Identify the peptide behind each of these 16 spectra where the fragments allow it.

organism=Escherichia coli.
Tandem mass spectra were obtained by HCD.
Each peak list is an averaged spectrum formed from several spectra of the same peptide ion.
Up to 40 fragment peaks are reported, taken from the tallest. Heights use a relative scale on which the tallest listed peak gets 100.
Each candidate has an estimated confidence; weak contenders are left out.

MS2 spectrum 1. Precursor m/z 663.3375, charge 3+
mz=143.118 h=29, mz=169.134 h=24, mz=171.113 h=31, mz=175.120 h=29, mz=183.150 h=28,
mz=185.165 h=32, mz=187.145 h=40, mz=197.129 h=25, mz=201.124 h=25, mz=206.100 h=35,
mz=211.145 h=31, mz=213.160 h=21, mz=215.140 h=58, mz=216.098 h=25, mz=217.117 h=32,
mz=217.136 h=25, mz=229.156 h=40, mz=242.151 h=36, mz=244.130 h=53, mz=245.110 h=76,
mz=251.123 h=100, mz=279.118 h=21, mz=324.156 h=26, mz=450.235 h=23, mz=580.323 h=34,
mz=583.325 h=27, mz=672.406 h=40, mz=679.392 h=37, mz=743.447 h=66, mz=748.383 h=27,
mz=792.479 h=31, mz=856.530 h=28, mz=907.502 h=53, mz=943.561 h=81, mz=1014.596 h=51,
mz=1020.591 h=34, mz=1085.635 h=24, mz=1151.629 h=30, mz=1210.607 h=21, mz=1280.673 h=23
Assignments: 580.323: y_4; 679.392: y_5 +V; 792.479: y_6 +I; 907.502: y_7 +D; 1020.591: y_8 +L; 1151.629: y_9 +M; 1280.673: y_10 +E; 748.383: y_12²⁺ +SQ; 279.118: b_2 +MF; 251.123: a_2
Possible peptides:
  MFTLSQEMLDIVNYRK	99%
Chemical formula: C88H142N22O26S2
Intensity explained: 27%
Protein: Transcriptional activator protein NhaR (nhaR, P0A9G2)

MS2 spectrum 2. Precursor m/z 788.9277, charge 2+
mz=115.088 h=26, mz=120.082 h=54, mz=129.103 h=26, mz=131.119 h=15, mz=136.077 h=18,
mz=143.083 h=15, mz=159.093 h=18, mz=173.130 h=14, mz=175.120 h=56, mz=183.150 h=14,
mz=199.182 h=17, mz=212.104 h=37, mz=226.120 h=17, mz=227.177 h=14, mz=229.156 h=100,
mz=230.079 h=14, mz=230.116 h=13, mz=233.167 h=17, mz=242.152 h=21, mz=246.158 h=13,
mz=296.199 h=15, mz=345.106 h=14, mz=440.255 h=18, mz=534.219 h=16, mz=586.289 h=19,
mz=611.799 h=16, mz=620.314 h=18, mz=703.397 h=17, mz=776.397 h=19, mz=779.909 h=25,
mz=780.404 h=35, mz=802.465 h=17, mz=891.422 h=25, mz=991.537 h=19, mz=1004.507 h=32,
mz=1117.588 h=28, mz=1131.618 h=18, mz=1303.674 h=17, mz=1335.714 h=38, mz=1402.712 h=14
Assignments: 175.120: y_1 +R; 703.397: y_5; 802.465: y_6 +V; 1131.618: y_9 +DTL; 1335.714: y_11 +GF; 242.152: b_2 +LQ; 120.082: immonium F; 159.093: immonium W
Possible peptides:
  LQGFDTLVLQWTR	90%
Chemical formula: C73H113N19O20
Intensity explained: 25%
Protein: Uncharacterized protein YbcH (ybcH, P37325)

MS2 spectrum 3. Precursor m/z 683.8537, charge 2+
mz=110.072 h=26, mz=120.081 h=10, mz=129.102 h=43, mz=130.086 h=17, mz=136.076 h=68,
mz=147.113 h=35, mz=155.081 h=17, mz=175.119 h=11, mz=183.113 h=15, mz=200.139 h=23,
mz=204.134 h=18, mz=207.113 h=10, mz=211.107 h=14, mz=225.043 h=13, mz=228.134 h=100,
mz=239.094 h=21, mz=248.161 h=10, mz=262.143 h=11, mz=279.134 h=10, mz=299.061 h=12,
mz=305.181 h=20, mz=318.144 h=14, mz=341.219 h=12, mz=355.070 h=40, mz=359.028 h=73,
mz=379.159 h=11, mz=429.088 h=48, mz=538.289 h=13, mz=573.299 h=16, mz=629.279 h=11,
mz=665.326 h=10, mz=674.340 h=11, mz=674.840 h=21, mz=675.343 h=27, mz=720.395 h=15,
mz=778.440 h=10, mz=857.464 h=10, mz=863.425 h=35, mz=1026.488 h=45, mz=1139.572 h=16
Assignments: 147.113: y_1 +K; 538.289: y_4 +YLD; 675.343: y_5 +H; 863.425: y_7 +ST; 1026.488: y_8 +Y; 1139.572: y_9 +I; 228.134: b_2 +LN; 341.219: b_3 +I; 129.102: y_1-H2O; 130.086: y_1-NH3; 211.107: b_2-NH3; 573.299: b_5-H2O; 200.139: a_2; 110.072: immonium H; 136.076: immonium Y
Possible peptides:
  LNIYSTHYLDK	99%
Chemical formula: C63H95N15O19
Intensity explained: 52%
Protein: Formate hydrogenlyase transcriptional activator FhlA (fhlA, P19323)

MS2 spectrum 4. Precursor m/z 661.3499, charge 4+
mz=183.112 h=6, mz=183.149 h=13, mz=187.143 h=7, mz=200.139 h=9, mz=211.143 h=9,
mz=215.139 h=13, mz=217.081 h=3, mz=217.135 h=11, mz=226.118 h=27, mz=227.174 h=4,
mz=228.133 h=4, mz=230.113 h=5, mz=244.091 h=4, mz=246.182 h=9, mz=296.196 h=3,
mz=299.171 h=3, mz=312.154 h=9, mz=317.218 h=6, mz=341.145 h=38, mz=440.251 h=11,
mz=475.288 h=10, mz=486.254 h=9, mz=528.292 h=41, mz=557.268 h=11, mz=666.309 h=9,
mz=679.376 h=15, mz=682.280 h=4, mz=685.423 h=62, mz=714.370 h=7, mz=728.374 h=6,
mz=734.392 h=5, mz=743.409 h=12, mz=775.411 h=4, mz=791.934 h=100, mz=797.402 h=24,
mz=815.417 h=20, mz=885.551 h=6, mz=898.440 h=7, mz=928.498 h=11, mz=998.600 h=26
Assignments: 246.182: y_2 +VK; 317.218: y_3 +A; 475.288: y_5 +SA; 685.423: y_7 +PI; 486.254: b_5; 714.370: b_7 +LD; 815.417: b_8 +T; 928.498: b_9 +L; 183.112: b_2-H2O; 296.196: b_3-H2O; 797.402: b_8-H2O; 230.113: int SAA; 341.145: int PQD; 440.251: int PISAA
Possible peptides:
  LSLGDLDTLMPQDMIN(deam)AKPISAAVK	60%
  LSLGDLDTLMPQ(deam)DMINAKPISAAVK	30%
Protein: DNA-directed RNA polymerase subunit beta (rpoB, P0A8V2)

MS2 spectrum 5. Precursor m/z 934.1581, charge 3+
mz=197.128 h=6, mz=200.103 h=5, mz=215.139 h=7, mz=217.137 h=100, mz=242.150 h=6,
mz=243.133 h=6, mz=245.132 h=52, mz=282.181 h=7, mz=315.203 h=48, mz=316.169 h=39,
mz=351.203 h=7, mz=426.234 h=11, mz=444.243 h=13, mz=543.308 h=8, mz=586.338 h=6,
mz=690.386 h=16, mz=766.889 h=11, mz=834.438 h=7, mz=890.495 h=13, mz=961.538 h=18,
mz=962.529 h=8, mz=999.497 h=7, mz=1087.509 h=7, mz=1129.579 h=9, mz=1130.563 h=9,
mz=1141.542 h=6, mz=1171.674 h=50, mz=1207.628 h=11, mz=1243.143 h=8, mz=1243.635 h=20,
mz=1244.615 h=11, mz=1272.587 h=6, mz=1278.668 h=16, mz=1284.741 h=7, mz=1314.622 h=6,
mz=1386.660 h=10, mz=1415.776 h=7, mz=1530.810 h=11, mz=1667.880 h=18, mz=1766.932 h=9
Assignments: 315.203: y_3 +PAK; 690.386: y_6 +FVE; 890.495: y_8 +SI; 961.538: y_9 +A; 1171.674: y_11 +PL; 586.338: y_11²⁺; 1284.741: y_12 +L; 1415.776: y_13 +M; 1530.810: y_14 +D; 1667.880: y_15 +H; 834.438: y_15²⁺; 1766.932: y_16 +V; 1207.628: y_22²⁺; 1243.143: y_23²⁺ +A; 1278.668: y_24²⁺ +A; 245.132: b_2 +ML; 316.169: b_3 +A; 543.308: b_6 +AGV; 999.497: b_19²⁺; 1129.579: b_21²⁺ +IF; 1243.635: b_23²⁺ +VE; 426.234: y_4-H2O; 217.137: a_2; 200.103: int AAG; 282.181: int PLA; 962.529: y_9 M+1
Possible peptides:
  MLAAGVNFMVVHDMLPLASIFVEPAK	99%
Chemical formula: C129H206N30O33S3
Intensity explained: 82%
Protein: PTS system mannitol-specific EIICBA component (mtlA, P00550)

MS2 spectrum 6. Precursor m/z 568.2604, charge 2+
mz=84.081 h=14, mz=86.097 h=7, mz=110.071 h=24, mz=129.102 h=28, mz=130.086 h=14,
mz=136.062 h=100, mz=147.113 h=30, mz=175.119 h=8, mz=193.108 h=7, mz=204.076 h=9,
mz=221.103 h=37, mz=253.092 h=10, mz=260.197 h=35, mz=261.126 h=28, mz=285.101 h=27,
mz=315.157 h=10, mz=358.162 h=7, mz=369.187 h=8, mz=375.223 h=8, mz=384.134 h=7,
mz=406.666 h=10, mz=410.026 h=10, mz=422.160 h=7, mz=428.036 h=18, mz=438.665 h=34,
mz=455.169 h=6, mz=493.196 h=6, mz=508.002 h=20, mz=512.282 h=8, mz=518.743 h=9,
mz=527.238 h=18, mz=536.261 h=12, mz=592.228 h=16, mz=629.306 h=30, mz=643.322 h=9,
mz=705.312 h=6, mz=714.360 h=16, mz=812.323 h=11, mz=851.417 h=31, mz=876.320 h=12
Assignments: 147.113: y_1 +K; 260.197: y_2 +L; 375.223: y_3 +D; 512.282: y_4 +H; 643.322: y_5 +M; 714.360: y_6 +A; 851.417: y_7 +H; 285.101: b_2 +M(ox)H; 422.160: b_3 +H; 493.196: b_4 +A; 876.320: b_7 +MHD; 438.665: b_7²⁺; 129.102: y_1-H2O; 130.086: y_1-NH3; 221.103: b_2-CH4SO; 358.162: b_3-CH4SO; 812.323: b_7-CH4SO; 536.261: parent-CH4SO²⁺; 384.134: int MHD; 455.169: int AMHD; 84.081: immonium K-NH3; 86.097: immonium L/I; 110.071: immonium H
Possible peptides:
  M(ox)HHAMHDLK	99%
Chemical formula: C47H74N16O13S2
Intensity explained: 55%
Protein: Fumarate reductase subunit D (frdD, P0A8Q3)

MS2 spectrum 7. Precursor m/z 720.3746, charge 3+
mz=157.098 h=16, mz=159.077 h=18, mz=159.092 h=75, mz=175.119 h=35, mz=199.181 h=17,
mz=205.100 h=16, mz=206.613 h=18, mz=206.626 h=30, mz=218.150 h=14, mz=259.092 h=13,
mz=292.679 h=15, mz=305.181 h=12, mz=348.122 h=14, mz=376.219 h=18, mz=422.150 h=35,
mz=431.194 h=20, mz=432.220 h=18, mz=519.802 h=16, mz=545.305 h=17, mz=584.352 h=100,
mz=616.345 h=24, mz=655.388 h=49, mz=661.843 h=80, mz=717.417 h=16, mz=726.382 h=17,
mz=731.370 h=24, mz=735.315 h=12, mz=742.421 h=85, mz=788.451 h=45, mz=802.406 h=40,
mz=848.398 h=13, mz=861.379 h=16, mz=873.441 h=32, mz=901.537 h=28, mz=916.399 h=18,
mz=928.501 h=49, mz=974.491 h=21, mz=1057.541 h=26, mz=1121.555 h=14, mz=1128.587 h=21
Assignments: 175.119: y_1 +R; 432.220: y_4 +AAD; 545.305: y_5 +L; 616.345: y_6 +A; 731.370: y_7 +D; 802.406: y_8 +A; 873.441: y_9 +A; 974.491: y_10 +T; 1121.555: y_11 +F; 726.382: b_6; 199.181: a_2
Possible peptides:
  LLQENQIAQFTAADALAADR	99%
Chemical formula: C93H151N27O32
Intensity explained: 23%
Protein: Probable zinc protease PqqL (pqqL, P31828)

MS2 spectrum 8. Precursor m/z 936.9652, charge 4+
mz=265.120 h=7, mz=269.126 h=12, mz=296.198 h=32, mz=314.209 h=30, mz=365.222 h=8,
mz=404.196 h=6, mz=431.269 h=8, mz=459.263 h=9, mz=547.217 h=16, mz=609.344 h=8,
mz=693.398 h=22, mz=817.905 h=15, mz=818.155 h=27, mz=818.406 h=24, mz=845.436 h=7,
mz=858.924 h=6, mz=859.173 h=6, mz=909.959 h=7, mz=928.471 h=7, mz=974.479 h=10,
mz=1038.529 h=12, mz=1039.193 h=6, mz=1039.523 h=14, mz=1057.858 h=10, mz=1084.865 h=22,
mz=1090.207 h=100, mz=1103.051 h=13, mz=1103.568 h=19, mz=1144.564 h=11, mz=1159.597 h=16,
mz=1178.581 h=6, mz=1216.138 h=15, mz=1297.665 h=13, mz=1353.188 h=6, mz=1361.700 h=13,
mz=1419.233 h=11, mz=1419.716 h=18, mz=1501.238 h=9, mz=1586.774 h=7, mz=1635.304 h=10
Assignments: 845.436: y_14²⁺; 909.959: y_15²⁺ +E; 974.479: y_16²⁺ +E; 1038.529: y_17²⁺ +K; 1103.051: y_18²⁺ +E; 1159.597: y_19²⁺ +L; 1216.138: y_20²⁺ +L; 1297.665: y_21²⁺ +Y; 1361.700: y_22²⁺ +Q; 1419.233: y_23²⁺ +D; 1057.858: y_26³⁺ +GNY; 1090.207: y_27³⁺ +P; 1144.564: y_28³⁺ +Y; 314.209: b_3 +LVT; 1103.568: b_28³⁺; 1353.188: y_22-NH3²⁺; 296.198: b_3-H2O; 459.263: b_4-H2O; 265.120: int TY; 269.126: int PGN; 547.217: int PGNYD; 1419.716: y_23²⁺ M+1
Possible peptides:
  LVTYPGNYDQYLLEKEEALRVEELQNAEFDR	90%
Chemical formula: C167H254N42O56
Intensity explained: 65%
Protein: ATP-binding protein Uup (uup, P43672)

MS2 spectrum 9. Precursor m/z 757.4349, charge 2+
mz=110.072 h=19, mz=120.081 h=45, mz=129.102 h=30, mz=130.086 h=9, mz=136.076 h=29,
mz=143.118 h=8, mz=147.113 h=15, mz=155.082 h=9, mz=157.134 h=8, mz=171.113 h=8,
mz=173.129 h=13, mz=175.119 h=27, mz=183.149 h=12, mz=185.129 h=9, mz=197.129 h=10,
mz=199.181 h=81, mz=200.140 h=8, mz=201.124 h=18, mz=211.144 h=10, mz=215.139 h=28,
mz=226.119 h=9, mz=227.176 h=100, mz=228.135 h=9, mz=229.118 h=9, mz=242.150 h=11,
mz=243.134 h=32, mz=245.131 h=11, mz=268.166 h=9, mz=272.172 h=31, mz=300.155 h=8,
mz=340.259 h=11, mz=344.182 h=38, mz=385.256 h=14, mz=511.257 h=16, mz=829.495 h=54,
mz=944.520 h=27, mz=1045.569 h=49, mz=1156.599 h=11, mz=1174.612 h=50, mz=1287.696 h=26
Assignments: 175.119: y_1 +R; 272.172: y_2 +P; 385.256: y_3 +L; 829.495: y_7; 944.520: y_8 +D; 1045.569: y_9 +T; 1174.612: y_10 +E; 1287.696: y_11 +I; 227.176: b_2 +LL; 340.259: b_3 +I; 1156.599: y_10-H2O; 199.181: a_2; 183.149: int LP-CO; 211.144: int LP; 215.139: int IE-CO; 243.134: int IE; 344.182: int IET; 136.076: immonium Y
Possible peptides:
  LLIETDAPYLLPR	99%
Chemical formula: C71H116N16O20
Intensity explained: 68%
Protein: 3'-5' ssDNA/RNA exonuclease TatD (tatD, P27859)

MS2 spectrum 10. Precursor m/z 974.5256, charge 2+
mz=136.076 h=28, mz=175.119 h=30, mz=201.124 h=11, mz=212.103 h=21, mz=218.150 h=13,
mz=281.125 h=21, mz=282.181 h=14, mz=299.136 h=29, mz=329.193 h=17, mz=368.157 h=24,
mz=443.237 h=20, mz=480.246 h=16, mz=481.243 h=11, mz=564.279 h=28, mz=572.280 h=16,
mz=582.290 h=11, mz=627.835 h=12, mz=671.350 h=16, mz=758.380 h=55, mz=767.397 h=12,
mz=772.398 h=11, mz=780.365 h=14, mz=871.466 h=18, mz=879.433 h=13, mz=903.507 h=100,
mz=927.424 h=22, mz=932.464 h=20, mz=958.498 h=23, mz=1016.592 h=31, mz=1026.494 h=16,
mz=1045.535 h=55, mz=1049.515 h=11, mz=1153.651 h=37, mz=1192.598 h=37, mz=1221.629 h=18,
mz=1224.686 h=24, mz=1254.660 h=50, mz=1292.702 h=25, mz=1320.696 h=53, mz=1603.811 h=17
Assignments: 175.119: y_1 +R; 903.507: y_8; 1016.592: y_9 +L; 1153.651: y_10 +H; 1224.686: y_11 +A; 201.124: b_2 +LS; 932.464: b_8; 282.181: b_3-H2O; 136.076: immonium Y
Possible peptides:
  LSVFNYAHLPTIFAAQR	90%
Chemical formula: C92H138N24O23
Intensity explained: 30%
Protein: Oxygen-independent coproporphyrinogen III oxidase (hemN, P32131)

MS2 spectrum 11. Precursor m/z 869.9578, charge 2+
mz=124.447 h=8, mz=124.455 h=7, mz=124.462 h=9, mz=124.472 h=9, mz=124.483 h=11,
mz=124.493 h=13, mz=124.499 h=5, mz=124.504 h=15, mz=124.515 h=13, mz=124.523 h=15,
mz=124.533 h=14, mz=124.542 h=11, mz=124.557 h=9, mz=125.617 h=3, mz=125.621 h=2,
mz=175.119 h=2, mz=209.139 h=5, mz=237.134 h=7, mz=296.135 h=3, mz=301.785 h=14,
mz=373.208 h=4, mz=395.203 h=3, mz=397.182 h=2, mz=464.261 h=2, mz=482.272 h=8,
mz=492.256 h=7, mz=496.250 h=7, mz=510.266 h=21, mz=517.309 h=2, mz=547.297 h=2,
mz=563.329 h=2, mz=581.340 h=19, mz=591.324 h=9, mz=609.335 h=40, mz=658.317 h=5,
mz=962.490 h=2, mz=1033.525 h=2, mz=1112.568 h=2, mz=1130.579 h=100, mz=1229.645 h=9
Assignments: 175.119: y_1 +R; 517.309: y_5; 962.490: y_10; 1033.525: y_11 +A; 1130.579: y_12 +P; 1229.645: y_13 +V; 373.208: b_4; 510.266: b_5 +H; 609.335: b_6 +V; 1112.568: y_12-H2O; 492.256: b_5-H2O; 591.324: b_6-H2O; 482.272: a_5; 581.340: a_6; 209.139: int HV-CO; 237.134: int HV; 296.135: int GTH; 395.203: int GTHV; 397.182: int TGTH
Possible peptides:
  LTGTHVPAGTGTEAASLR	90%
Chemical formula: C73H123N23O26
Intensity explained: 58%
Protein: RecBCD enzyme subunit RecD (recD, P04993)

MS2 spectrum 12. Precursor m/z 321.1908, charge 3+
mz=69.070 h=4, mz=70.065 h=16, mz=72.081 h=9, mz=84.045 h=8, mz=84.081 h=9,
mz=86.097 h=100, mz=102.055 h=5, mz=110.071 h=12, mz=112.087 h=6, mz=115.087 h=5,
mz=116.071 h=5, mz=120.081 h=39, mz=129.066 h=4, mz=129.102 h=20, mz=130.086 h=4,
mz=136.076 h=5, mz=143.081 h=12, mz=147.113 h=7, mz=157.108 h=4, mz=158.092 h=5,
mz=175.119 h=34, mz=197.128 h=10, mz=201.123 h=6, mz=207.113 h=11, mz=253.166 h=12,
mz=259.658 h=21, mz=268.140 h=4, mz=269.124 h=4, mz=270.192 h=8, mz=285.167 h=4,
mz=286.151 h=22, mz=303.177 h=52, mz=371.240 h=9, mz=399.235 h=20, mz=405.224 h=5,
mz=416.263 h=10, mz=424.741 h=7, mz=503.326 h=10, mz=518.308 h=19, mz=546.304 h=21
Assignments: 175.119: y_1 +R; 303.177: y_2 +Q; 416.263: y_3 +I; 424.741: y_6²⁺ +REF; 270.192: b_2 +LR; 399.235: b_3 +E; 546.304: b_4 +F; 157.108: y_1-H2O; 158.092: y_1-NH3; 285.167: y_2-H2O; 286.151: y_2-NH3; 253.166: b_2-NH3; 371.240: a_3; 518.308: a_4; 84.045: immonium E-H2O; 86.097: immonium L/I; 102.055: immonium E; 112.087: immonium R-NH3; 120.081: immonium F
Possible peptides:
  LREFIQR	99%
Chemical formula: C43H72N14O11
Intensity explained: 68%
Protein: DNA-directed RNA polymerase subunit beta (rpoB, P0A8V2)

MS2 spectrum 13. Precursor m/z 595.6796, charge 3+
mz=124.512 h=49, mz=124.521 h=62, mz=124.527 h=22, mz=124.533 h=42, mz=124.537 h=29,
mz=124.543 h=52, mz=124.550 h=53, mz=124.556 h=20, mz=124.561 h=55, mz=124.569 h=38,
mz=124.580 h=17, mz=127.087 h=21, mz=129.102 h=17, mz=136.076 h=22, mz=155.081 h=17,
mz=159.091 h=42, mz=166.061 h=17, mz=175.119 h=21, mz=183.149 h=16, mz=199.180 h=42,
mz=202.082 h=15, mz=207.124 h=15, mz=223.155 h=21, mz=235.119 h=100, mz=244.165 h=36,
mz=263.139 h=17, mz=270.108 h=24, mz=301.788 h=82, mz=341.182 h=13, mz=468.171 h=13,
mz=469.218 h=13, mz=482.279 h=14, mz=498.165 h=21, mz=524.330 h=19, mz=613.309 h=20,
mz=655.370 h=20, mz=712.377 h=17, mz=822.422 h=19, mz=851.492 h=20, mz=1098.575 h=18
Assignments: 244.165: y_2 +PK; 1098.575: y_9; 129.102: y_1-H2O; 199.180: a_2
Possible peptides:
  LLPHIIPMLHQTFPK	60%

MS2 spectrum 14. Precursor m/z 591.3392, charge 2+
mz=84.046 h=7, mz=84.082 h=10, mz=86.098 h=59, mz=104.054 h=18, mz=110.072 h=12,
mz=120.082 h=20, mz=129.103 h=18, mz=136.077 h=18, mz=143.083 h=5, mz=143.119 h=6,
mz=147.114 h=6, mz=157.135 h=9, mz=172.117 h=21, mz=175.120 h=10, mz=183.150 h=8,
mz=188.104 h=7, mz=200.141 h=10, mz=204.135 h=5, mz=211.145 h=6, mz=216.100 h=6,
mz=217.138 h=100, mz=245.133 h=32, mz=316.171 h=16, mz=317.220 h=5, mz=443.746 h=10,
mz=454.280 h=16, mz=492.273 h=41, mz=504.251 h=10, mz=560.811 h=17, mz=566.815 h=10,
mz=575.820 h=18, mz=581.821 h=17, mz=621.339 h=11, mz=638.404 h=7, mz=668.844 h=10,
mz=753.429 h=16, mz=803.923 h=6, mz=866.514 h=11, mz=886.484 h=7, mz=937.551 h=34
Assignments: 147.114: y_1 +K; 204.135: y_2 +G; 317.220: y_3 +L; 454.280: y_4 +H; 638.404: y_6 +AI; 753.429: y_7 +D; 866.514: y_8 +L; 937.551: y_9 +A; 245.133: b_2 +MI; 316.171: b_3 +A; 129.103: y_1-H2O; 217.138: a_2; 84.082: immonium K-NH3; 86.098: immonium L/I; 104.054: immonium M; 110.072: immonium H
Possible peptides:
  MIALDAIHLGK	99%
Chemical formula: C53H92N14O14S
Intensity explained: 56%
Protein: Propionate kinase (tdcD, P11868)

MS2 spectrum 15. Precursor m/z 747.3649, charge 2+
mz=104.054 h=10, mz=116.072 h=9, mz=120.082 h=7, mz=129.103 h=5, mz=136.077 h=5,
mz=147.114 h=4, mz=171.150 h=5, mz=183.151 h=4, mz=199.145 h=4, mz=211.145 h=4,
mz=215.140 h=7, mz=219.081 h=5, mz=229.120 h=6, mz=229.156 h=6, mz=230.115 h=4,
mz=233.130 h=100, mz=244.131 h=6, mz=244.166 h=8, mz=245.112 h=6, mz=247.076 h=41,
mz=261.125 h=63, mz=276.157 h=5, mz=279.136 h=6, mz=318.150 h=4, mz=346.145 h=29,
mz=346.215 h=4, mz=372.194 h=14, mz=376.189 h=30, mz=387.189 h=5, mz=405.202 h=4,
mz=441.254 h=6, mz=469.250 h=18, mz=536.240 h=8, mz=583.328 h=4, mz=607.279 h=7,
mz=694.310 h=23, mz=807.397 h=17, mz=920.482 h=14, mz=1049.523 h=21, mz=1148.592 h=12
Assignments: 147.114: y_1 +K; 276.157: y_2 +E; 405.202: y_3 +E; 536.240: y_4 +M; 607.279: y_5 +A; 694.310: y_6 +S; 807.397: y_7 +I; 920.482: y_8 +L; 1049.523: y_9 +E; 1148.592: y_10 +V; 247.076: b_2 +MD; 346.145: b_3 +V; 129.103: y_1-H2O; 387.189: y_3-H2O; 219.081: a_2; 318.150: a_3; 104.054: immonium M
Possible peptides:
  MDVVELISAMEEK	99%
Chemical formula: C63H108N14O23S2
Intensity explained: 40%
Protein: Large ribosomal subunit protein bL12 (rplL, P0A7K2)

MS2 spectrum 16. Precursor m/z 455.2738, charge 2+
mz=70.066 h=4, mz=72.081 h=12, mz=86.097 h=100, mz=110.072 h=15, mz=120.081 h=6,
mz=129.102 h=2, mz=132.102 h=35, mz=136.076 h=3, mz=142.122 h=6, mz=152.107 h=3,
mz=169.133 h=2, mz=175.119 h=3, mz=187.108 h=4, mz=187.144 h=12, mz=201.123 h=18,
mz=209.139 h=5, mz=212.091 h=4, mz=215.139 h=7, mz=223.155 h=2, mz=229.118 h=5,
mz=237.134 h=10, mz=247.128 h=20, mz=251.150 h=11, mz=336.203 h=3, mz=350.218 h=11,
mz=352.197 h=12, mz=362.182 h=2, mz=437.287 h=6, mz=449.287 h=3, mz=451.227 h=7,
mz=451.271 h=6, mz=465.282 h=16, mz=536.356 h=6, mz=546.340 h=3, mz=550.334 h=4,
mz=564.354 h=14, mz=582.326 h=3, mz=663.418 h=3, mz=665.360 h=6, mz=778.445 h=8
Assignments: 132.102: y_1 +I; 247.128: y_2 +D; 582.326: y_5 +HVV; 215.139: b_2 +LT; 465.282: b_4 +IH; 564.354: b_5 +V; 663.418: b_6 +V; 778.445: b_7 +D; 229.118: y_2-H2O; 546.340: b_5-H2O; 187.144: a_2; 437.287: a_4; 536.356: a_5; 209.139: int HV-CO; 223.155: int IH-CO; 237.134: int HV; 251.150: int IH; 336.203: int HVV; 350.218: int IHV; 352.197: int TIH; 449.287: int IHVV; 451.227: int HVVD; 451.271: int TIHV; 72.081: immonium V; 86.097: immonium L/I; 110.072: immonium H
Possible peptides:
  LTIHVVDI	99%
Chemical formula: C42H72N10O12
Intensity explained: 83%
Protein: Uncharacterized HTH-type transcriptional regulator YciT (yciT, P76034)